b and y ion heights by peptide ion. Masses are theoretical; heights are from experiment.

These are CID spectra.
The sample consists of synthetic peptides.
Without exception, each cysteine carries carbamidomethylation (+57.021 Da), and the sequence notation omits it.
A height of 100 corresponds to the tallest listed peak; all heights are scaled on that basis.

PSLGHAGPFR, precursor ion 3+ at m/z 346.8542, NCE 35
175.119(3) <y1>;185.092(4) <b2>;210.124(11) <y3²⁺>;238.634(1) <y4²⁺>;246.632(32) <b5²⁺>;274.153(4) <y5²⁺>;
282.150(13) <b6²⁺>;298.176(1) <b3>;310.661(8) <b7²⁺>;322.187(2) <y2>;355.198(2) <b4>;359.188(1) <b8²⁺>;
371.193(14) <y7²⁺>;419.240(18) <y3>;427.735(23) <y8²⁺>;432.722(1) <b9²⁺>;471.251(100) <y9²⁺>;476.262(39) <y4>;
492.257(10) <b5>;547.299(20) <y5>;563.294(1) <b6>;620.315(1) <b7>;684.358(1) <y6>;717.368(1) <b8>;
741.379(1) <y7>;864.436(1) <b9>

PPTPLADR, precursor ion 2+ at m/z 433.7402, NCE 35
175.119(22) <y1>;195.113(7) <b2>;237.637(1) <y4²⁺>;286.164(29) <y5²⁺>;290.146(1) <y2>;296.160(18) <b3>;
336.687(18) <y6²⁺>;361.183(8) <y3>;385.214(56) <y7²⁺>;393.213(1) <b4>;474.267(9) <y4>;506.297(2) <b5>;
571.320(100) <y5>;577.334(2) <b6>;672.367(30) <y6>;692.361(40) <b7>;769.420(54) <y7>

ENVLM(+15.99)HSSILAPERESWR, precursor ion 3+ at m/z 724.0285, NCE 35
244.093(5) <b2>;289.140(1) <y4²⁺>;343.161(8) <b3>;361.198(1) <y2>;367.191(8) <y5²⁺>;414.189(1) <b7²⁺>;
448.230(5) <y3>;456.245(2) <b4>;480.238(8) <y7²⁺>;514.247(2) <b9²⁺>;515.757(6) <y8²⁺>;570.790(1) <b10²⁺>;
577.273(6) <y4>;603.281(6) <b5>;628.841(6) <y10²⁺>;672.357(12) <y11²⁺>;715.873(74) <y12²⁺>;719.356(3) <b13²⁺>;
733.374(2) <y5>;740.340(2) <b6>;784.402(100) <y13²⁺>;797.406(3) <b14²⁺>;857.920(58) <y14²⁺>;861.928(3) <b15²⁺>;
862.417(4) <y6>;905.444(5) <b16²⁺>;914.404(46) <b8>;914.462(46) <y15²⁺>;959.469(2) <y7>;963.996(13) <y16²⁺>;
998.483(4) <b17²⁺>;1021.018(2) <y17²⁺>;1027.488(4) <b9>;1030.506(1) <y8>;1140.572(1) <b10>;1143.591(1) <y9>;
1211.609(2) <b11>;1256.675(1) <y10>;1430.739(1) <y12>;1437.704(1) <b13>

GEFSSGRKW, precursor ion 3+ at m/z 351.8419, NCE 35
187.071(12) <b2>;205.097(1) <y1>;245.150(1) <y3²⁺>;273.661(8) <y4²⁺>;317.177(1) <y5²⁺>;334.140(3) <b3>;
360.693(5) <y6²⁺>;361.167(2) <b7²⁺>;421.172(1) <b4>;425.214(2) <b8²⁺>;434.227(100) <y7²⁺>;508.204(1) <b5>;
546.315(1) <y4>;633.347(1) <y5>;720.379(1) <y6>;721.326(1) <b7>

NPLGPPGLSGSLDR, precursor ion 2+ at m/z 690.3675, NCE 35
212.103(4) <b2>;290.146(2) <y2>;325.187(15) <b3>;382.208(17) <b4>;403.230(1) <y3>;451.241(1) <y9²⁺>;
479.261(1) <b5>;490.262(3) <y4>;499.767(53) <y10²⁺>;528.278(7) <y11²⁺>;547.283(6) <y5>;576.314(1) <b6>;
584.820(19) <y12²⁺>;633.336(25) <b7>;633.346(25) <y13²⁺>;634.315(9) <y6>;746.420(4) <b8>;747.400(3) <y7>;
804.421(3) <y8>;833.452(2) <b9>;901.474(11) <y9>;977.505(1) <b11>;998.527(100) <y10>;1055.548(84) <y11>;
1090.589(1) <b12>;1168.632(6) <y12>;1205.616(3) <b13>;1265.685(1) <y13>

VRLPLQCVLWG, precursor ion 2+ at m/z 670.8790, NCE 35
256.177(2) <b2>;262.119(12) <y2>;290.202(1) <b5²⁺>;354.232(1) <b6²⁺>;369.261(2) <b3>;375.203(4) <y3>;
434.247(1) <b7²⁺>;466.314(1) <b4>;474.271(1) <y4>;483.781(4) <b8²⁺>;540.323(15) <b9²⁺>;579.398(3) <b5>;
633.363(100) <b10²⁺>;634.302(39) <y5>;707.456(5) <b6>;762.360(1) <y6>;867.487(2) <b7>;875.444(1) <y7>;
966.555(11) <b8>;972.497(2) <y8>;1079.639(41) <b9>;1085.581(3) <y9>;1241.682(1) <y10>

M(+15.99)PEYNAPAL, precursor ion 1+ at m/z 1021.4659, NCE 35
300.192(3) <y3>;371.229(2) <y4>;374.138(2) <b3>;485.272(1) <y5>;537.201(7) <b4>;648.335(5) <y6>;
651.244(13) <b5>;722.281(100) <b6>;777.378(2) <y7>;819.334(2) <b7>;874.430(1) <y8>;890.371(13) <b8>

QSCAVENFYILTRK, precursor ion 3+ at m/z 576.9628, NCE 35
216.098(1) <b2>;259.176(1) <y4²⁺>;303.214(1) <y2>;315.719(2) <y5²⁺>;376.129(1) <b3>;397.250(2) <y6²⁺>;
404.262(3) <y3>;447.166(2) <b4>;470.784(5) <y7²⁺>;517.346(8) <y4>;527.806(16) <y8²⁺>;546.234(1) <b5>;
592.327(100) <y9²⁺>;630.430(7) <y5>;641.861(77) <y10²⁺>;677.380(56) <y11²⁺>;757.395(24) <y12²⁺>;789.320(1) <b7>;
791.888(4) <b13²⁺>;793.493(5) <y6>;800.911(9) <y13²⁺>;936.388(1) <b8>;940.561(2) <y7>;1054.604(1) <y8>

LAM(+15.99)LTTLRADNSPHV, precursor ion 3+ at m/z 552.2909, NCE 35
185.128(4) <b2>;220.119(1) <y4²⁺>;255.145(1) <y2>;277.140(1) <y5²⁺>;332.164(5) <b3>;352.198(2) <y3>;
370.172(1) <y7²⁺>;439.230(1) <y4>;445.248(3) <b4>;448.223(3) <y8²⁺>;458.768(3) <b8²⁺>;494.286(4) <b9²⁺>;
504.765(6) <y9²⁺>;546.296(1) <b5>;551.800(1) <b10²⁺>;553.273(1) <y5>;555.289(1) <y10²⁺>;605.812(23) <y11²⁺>;
608.821(1) <b11²⁺>;647.343(1) <b6>;652.337(1) <b12²⁺>;662.354(51) <y12²⁺>;668.300(2) <y6>;735.872(100) <y13²⁺>;
739.337(4) <y7>;760.427(2) <b7>;769.393(4) <b14²⁺>;771.391(27) <y14²⁺>;895.438(1) <y8>;916.528(1) <b8>;
987.566(1) <b9>;1008.522(1) <y9>;1102.593(1) <b10>;1109.570(1) <y10>;1216.635(1) <b11>;1303.667(1) <b12>

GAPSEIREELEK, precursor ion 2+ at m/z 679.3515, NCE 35
226.119(6) <b3>;276.155(15) <y2>;313.151(2) <b4>;356.193(6) <b7²⁺>;389.239(2) <y3>;402.217(2) <y6²⁺>;
442.193(1) <b5>;485.235(14) <b9²⁺>;518.282(100) <y4>;523.280(4) <y8²⁺>;555.277(3) <b6>;606.299(8) <b11²⁺>;
615.322(22) <y10²⁺>;647.325(78) <y5>;650.841(16) <y11²⁺>;711.378(6) <b7>;803.426(2) <y6>;840.421(47) <b8>;
916.510(2) <y7>;969.464(31) <b9>;1045.552(2) <y8>;1082.548(17) <b10>;1132.584(1) <y9>;1211.590(33) <b11>;
1229.637(2) <y10>